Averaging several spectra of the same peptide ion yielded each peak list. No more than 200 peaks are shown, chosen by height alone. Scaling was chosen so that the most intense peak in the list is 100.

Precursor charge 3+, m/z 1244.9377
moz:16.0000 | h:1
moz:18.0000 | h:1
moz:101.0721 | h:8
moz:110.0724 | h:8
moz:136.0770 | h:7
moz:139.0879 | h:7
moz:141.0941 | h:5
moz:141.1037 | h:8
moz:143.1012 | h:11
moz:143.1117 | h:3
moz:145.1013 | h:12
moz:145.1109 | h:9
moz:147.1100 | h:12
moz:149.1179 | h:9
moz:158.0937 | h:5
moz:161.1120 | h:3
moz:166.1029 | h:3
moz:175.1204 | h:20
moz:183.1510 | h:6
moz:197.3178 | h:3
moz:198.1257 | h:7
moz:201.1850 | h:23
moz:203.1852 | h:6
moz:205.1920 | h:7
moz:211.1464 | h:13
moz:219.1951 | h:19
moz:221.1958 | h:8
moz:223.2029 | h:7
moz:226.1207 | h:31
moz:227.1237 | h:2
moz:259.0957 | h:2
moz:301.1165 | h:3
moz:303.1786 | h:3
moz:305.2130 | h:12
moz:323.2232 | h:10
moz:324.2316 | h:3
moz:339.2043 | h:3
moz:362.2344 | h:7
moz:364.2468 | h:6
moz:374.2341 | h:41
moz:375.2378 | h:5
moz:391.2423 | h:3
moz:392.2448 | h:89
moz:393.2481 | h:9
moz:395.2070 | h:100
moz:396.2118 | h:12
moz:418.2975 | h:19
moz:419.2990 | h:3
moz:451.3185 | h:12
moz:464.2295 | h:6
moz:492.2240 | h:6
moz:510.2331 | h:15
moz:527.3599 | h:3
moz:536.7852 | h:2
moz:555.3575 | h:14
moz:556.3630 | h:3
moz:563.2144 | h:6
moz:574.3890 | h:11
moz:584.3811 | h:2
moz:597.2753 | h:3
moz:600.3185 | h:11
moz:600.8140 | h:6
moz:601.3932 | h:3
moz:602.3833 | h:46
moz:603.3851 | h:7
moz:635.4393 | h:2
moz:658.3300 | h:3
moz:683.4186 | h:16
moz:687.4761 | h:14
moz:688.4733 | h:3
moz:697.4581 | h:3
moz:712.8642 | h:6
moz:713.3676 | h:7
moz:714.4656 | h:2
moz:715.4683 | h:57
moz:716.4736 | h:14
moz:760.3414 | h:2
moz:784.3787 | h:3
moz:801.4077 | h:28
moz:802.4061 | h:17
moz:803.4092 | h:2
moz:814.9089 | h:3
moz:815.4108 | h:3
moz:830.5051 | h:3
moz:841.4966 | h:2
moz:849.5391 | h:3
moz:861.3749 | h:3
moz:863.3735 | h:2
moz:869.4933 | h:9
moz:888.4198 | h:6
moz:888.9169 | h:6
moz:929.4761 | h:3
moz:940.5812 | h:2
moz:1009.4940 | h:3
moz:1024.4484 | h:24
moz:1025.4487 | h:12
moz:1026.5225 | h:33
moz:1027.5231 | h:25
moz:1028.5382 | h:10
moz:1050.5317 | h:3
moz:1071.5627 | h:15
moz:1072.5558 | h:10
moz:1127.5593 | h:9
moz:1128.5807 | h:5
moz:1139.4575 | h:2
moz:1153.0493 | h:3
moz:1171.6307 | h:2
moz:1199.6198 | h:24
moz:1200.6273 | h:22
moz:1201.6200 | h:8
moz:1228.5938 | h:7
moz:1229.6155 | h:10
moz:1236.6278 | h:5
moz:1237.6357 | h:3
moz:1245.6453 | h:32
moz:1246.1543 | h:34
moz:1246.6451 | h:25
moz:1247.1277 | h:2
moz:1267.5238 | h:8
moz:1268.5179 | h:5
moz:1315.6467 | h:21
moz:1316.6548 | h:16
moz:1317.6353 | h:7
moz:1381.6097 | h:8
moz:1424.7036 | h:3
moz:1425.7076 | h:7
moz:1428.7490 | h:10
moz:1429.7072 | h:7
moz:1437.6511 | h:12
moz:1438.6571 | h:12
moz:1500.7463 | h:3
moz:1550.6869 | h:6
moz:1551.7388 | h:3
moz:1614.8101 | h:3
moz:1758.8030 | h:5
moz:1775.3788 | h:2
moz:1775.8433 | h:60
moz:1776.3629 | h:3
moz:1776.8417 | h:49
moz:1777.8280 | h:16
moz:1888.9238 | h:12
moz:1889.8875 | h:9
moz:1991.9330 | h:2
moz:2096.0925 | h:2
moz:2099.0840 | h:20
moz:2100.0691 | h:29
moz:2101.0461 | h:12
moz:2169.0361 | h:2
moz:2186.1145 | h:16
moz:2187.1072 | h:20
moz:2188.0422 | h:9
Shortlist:
  [+304.2054]-LHQWSDQPQFGLDFDN[+0.9840]ALSTTPQPNTWQR - 99%
Modifications: an iTRAQ 8-plex tag on the N-terminus and deamidation on N16
Chemical formula: C160[13C]7H242N45[15N]O52
Calculated mass: 3731.7911 Da
Explained intensity: 28%
Cleavages seen: 19 of 28
Order not fixed by the main ion series: S5-D6, P8-Q9, F10-G11, D13-D15, N16-A17, P24-W27
Explained peaks: 175.12 [y1 +R], 303.18 [y2 +Q], 801.41 [y6], 929.48 [y7 +Q], 1026.52 [y8 +P], 1127.56 [y9 +T], 1228.59 [y10 +T], 1315.65 [y11 +S], 658.33 [y11++], 1428.75 [y12 +L], 1614.81 [y14 +N[+0.9840]A], 1991.93 [y17 +DFD], 418.30 [b1 +[+304.2054]-L], 555.36 [b2 +H], 683.42 [b3 +Q], 869.49 [b4 +W], 1071.56 [b6 +SD], 1199.62 [b7 +Q], 600.32 [b7++], 1424.70 [b9 +PQ], 712.86 [b9++], 814.91 [b11++ +FG], 1153.05 [b17++], 158.09 [y1-NH3], 784.38 [y6-NH3], 1009.49 [y8-NH3], 2101.05 [b15-H2O], 527.36 [a2], 841.50 [a4], 1171.63 [a7], 101.07 [Q immonium], 110.07 [H immonium], 305.21 [whole tag], 419.30 [b1 M+1], 556.36 [b2 M+1], 600.81 [b7++ M+1], 713.37 [b9++ M+1], 802.41 [y6 M+1], 803.41 [y6 M+2], 815.41 [b11++ M+1], 1027.52 [y8 M+1], 1028.54 [y8 M+2], 1072.56 [b6 M+1], 1128.58 [y9 M+1], 1200.63 [b7 M+1], 1201.62 [b7 M+2], 1229.62 [y10 M+1], 1316.65 [y11 M+1]

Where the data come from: Sample: Escherichia coli. Ions fragmented via HCD.